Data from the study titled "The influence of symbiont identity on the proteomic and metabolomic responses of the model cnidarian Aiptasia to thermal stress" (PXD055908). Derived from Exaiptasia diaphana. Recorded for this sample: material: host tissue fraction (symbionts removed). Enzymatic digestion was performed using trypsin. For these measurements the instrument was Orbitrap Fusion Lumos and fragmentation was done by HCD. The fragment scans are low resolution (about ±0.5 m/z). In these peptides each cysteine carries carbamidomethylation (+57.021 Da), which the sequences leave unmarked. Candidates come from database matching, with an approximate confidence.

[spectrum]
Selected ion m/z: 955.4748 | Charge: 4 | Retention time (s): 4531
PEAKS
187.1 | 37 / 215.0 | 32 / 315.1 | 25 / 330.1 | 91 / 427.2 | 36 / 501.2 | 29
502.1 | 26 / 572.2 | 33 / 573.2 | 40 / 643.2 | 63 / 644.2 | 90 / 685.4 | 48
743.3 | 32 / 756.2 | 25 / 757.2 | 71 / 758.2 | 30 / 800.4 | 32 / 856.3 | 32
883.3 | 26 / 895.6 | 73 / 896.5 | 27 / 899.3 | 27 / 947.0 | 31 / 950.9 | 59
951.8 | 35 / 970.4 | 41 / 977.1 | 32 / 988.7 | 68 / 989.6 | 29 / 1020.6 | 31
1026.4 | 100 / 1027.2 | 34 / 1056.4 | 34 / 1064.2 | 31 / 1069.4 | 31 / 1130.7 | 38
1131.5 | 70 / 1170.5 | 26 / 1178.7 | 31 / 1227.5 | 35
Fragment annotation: 315.1 [y6^2]; 685.4 [y7 +G]; 800.4 [y8 +D]; 899.3 [y9 +V]; 970.4 [y10 +A]; 1170.5 [y12 +TV]; 1227.5 [y13 +G]; 895.6 [y18^2]; 977.1 [y19^2 +Y]; 757.2 [y22^3 +STQ]; 1178.7 [y23^2 +S]; 988.7 [y28^3]; 1026.4 [y29^3 +I]; 215.0 [b2 +VD]; 330.1 [b3 +D]; 743.3 [b7]; 856.3 [b8 +I]; 187.1 [a2]; 1064.2 [b19^2 or y30^3]
Peptide candidates:
  VDDVSNIIIWGNHSSTQYPDVNHGTVAVDGGSVPIR (99%)
Molecular formula: C166H256N48O56 | Error: +1.1 ppm | Bonds covered: 15 of 35 | Protein: Malate dehydrogenase (A0A913XKD0) | Species: Exaiptasia diaphana | Neutral mass: 3817.870 Da | Order not fixed by the main ion series: V1-D2, V4-I7, I9-H13, S15-Q17, P19-H23, T25-V26, G31-R36